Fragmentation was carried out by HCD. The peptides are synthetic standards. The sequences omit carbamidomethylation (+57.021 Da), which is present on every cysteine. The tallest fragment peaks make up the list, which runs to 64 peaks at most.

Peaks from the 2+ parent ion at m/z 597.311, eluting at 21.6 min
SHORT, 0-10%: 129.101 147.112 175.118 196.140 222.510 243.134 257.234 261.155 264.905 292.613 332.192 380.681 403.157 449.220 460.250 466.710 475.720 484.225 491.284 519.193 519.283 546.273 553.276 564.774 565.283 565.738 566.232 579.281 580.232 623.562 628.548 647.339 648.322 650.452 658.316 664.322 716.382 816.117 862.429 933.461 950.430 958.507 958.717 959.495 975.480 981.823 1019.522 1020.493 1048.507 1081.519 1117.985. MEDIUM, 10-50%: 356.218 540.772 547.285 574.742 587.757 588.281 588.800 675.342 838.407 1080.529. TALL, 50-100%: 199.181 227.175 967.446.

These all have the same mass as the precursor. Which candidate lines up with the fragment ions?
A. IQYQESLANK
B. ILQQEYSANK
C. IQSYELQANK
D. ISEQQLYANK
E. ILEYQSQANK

E, namely ILEYQSQANK. Matched b and y fragment ions: 7 for A, 10 for B, 8 for C, 7 for D and 17 for E.

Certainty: 0.99
Assignments: [(147.112, "y1 +K"), (261.155, "y2 +N"), (332.192, "y3 +A"), (460.250, "y4 +Q"), (547.285, "y5 +S"), (675.342, "y6 +Q"), (838.407, "y7 +Y"), (967.446, "y8 +E"), (484.225, "y8 2+"), (1080.529, "y9 +L"), (540.772, "y9 2+"), (227.175, "b2 +IL"), (356.218, "b3 +E"), (519.283, "b4 +Y"), (647.339, "b5 +Q"), (862.429, "b7 +SQ"), (933.461, "b8 +A"), (129.101, "y1-H2O"), (658.316, "y6-NH3"), (950.430, "y8-NH3"), (475.720, "y8-NH3 2+"), (199.181, "a2"), (491.284, "a4"), (588.800, "precursor-NH3 2+"), (243.134, "int LE")]